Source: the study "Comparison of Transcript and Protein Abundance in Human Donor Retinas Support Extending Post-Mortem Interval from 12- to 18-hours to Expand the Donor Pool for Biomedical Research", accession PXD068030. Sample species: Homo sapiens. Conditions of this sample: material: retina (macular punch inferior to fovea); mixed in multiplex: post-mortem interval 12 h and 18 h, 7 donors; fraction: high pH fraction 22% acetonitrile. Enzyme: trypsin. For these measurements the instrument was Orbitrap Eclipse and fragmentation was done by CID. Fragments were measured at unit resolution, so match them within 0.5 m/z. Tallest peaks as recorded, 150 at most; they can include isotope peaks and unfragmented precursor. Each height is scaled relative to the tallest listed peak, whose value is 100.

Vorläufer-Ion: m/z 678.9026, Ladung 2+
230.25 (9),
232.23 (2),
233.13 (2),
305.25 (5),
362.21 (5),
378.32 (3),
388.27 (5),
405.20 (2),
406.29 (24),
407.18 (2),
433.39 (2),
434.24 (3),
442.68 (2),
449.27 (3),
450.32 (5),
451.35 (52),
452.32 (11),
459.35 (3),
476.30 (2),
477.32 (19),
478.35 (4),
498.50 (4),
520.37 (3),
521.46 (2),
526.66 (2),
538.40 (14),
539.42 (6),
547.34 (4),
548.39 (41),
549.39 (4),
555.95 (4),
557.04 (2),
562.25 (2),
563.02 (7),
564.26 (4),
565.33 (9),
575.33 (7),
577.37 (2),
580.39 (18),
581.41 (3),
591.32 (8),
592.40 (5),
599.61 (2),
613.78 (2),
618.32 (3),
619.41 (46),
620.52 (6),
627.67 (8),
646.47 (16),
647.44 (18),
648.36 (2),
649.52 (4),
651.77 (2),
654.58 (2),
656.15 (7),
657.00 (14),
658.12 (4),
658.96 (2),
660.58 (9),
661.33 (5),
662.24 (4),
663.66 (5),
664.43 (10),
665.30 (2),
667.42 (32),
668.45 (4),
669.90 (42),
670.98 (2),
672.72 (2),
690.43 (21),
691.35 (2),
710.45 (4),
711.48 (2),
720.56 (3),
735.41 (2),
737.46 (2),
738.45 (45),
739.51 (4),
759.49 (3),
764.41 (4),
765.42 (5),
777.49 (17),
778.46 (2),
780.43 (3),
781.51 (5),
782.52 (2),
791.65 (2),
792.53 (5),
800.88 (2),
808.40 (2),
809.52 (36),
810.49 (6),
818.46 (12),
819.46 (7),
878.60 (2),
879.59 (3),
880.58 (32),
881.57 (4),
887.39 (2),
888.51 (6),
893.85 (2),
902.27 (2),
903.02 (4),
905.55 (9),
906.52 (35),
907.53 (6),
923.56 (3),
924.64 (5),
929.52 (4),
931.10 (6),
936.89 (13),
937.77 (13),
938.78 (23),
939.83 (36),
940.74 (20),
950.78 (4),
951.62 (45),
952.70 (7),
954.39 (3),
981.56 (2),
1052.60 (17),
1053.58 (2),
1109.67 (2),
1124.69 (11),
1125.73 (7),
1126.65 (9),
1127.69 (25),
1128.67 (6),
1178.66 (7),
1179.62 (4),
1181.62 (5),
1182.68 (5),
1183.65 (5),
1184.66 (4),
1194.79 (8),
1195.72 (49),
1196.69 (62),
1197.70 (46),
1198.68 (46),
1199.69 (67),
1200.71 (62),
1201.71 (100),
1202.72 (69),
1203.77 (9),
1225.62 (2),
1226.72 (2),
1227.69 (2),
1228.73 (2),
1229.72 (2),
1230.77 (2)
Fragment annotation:
y1 +K(tmtpro) 451.35
y2 +E 580.39
y3 +S 667.42
y4 +A 738.45
y5 +A 809.52
y6 +A 880.58
y7 +A 951.62
b1 +(tmtpro)-T 406.29
b2 +A 477.32
b3 +A 548.39
b4 +A 619.41
b5 +A 690.43
b6 +S 777.49
b7 +E 906.52
b2-H2O 459.35
b6-H2O 759.49
b7-H2O 888.51
a1 378.32
a2 449.27
a3 520.37
p-H2O++ 669.90
b1 isotope 407.18
y1 isotope 452.32
b2 isotope 478.35
b3 isotope 549.39
y2 isotope 581.41
b4 isotope 620.52
y3 isotope 668.45
b5 isotope 691.35
y4 isotope 739.51
b6 isotope 778.46
y5 isotope 810.49
y6 isotope 881.57
b7 isotope 907.53
y7 isotope 952.70
Shortlist:
1. (tmtpro)-TAAAASEK(tmtpro) (almost certain, 99%)
Modified residues: a TMTpro tag on the N-terminus and a TMTpro tag on K8; Elemental formula: C46[13C]14H103N11[15N]4O19; Calculated monoisotopic mass: 1355.7906 Da; Mass error: +0.1 ppm; Share of listed intensity explained: 35%; Backbone bonds with an ion: 7 of 7; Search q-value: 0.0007; Source protein: Leydig cell tumor 10 kDa protein homolog (C19orf53, Q9UNZ5); Location: 18-25; Species: Homo sapiens; Observed mass: 1355.791 Da